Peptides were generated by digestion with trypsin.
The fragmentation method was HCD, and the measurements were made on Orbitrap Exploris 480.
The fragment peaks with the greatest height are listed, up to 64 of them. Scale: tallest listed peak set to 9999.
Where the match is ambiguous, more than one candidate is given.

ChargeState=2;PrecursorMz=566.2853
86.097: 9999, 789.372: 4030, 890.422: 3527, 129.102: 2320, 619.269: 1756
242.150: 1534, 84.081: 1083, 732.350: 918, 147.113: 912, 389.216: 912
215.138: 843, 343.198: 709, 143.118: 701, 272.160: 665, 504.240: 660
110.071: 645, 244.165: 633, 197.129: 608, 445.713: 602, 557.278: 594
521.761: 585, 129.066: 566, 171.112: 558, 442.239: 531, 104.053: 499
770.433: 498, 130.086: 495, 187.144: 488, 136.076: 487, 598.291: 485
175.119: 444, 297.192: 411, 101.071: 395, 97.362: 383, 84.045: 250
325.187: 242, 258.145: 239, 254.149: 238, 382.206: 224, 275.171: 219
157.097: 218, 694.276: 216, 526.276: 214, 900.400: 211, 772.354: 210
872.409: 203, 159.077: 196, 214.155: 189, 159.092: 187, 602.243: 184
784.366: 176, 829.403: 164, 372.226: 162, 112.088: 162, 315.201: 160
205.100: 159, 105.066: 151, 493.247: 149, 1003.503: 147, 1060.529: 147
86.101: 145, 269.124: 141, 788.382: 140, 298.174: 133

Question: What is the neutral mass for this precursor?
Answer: Using (m/z − 1.00728) × 2, the mass is 1130.556 Da.

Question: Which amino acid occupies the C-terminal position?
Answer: Lysine (K)

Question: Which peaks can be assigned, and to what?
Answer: 84.045 imm Q-NH3, 84.081 imm K-NH3, 86.097 imm L/I, 101.071 a2, 129.066 b2, 129.102 y1-H2O, 130.086 y1-NH3, 143.118 internal GL-CO, 147.113 y1, 159.077 internal TG, 171.112 internal GL, 187.144 internal LT-CO, 197.129 internal LT-H2O, 214.155 a3, 215.138 internal LT, 242.150 b3, 254.149 internal GLT-H2O, 258.145 y2-NH3, 272.160 internal GLT, 275.171 y2, 315.201 a4, 325.187 b4-H2O, 343.198 b4, 382.206 b5-H2O, 389.216 y3, 445.713 y8++, 493.247 y9-H2O++, 504.240 y4, 521.761 y10-H2O++, 557.278 precursor-H2O++, 602.243 y5-NH3, 619.269 y5, 732.350 y6, 772.354 y7-NH3, 789.372 y7, 872.409 y8-H2O, 890.422 y8, 1003.503 y9, 1060.529 y10

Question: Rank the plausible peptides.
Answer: AGLTGLN(+0.98)DNQK (high)

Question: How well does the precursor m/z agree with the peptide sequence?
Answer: Calculation gives m/z 566.2857, hence an error of -0.6 ppm.

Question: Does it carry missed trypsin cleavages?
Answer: No missed cleavages.

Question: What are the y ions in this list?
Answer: y1, y2, y3, y4, y5, y6, y7, y8, y9 and y10.